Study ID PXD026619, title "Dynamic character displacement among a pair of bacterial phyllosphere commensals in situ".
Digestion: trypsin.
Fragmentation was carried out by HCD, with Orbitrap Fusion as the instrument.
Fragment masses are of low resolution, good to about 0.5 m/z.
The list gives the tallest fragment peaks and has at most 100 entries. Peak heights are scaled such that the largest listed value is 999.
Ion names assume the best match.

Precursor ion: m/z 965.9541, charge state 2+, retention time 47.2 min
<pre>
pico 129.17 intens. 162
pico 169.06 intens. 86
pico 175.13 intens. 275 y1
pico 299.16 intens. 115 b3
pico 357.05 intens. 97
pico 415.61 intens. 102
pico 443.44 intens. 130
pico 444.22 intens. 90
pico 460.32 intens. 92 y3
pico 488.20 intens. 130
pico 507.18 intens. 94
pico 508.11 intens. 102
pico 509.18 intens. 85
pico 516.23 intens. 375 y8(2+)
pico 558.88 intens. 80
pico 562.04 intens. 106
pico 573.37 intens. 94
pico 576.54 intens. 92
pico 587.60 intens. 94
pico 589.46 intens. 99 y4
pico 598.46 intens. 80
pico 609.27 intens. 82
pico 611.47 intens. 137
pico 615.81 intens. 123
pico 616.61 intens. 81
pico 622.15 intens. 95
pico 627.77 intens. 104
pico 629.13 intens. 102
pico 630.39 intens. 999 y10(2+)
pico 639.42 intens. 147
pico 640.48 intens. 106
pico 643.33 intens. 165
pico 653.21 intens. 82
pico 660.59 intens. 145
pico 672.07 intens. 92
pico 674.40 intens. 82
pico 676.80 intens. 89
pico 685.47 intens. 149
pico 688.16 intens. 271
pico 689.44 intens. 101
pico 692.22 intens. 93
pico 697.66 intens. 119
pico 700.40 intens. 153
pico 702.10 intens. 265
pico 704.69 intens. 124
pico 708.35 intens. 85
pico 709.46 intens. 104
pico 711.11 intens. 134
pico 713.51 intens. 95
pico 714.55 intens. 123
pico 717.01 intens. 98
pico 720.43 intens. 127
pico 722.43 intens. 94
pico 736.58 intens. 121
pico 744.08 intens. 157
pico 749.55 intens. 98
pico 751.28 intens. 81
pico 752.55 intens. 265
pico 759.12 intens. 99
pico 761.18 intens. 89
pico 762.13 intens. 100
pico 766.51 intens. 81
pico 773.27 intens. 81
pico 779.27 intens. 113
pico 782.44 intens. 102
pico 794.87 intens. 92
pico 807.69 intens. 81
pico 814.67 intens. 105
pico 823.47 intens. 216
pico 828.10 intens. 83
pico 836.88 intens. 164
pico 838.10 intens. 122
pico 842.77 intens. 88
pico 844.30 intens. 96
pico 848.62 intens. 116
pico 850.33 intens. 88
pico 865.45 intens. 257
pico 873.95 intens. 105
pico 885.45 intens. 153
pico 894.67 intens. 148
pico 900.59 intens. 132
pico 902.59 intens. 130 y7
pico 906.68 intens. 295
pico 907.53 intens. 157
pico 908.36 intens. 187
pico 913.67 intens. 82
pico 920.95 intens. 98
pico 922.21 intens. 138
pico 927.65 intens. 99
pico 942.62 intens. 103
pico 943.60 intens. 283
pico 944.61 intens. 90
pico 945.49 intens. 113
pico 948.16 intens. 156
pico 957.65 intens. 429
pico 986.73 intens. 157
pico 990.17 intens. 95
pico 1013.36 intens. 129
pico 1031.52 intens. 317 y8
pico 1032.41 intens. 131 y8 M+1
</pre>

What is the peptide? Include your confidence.
1) ALNEEDLDEAEIERER - 99%

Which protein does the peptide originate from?
Elongation factor Ts (tsf, A0A7Y7QWZ3, Sphingomonas sanguinis), residues 199 to 214.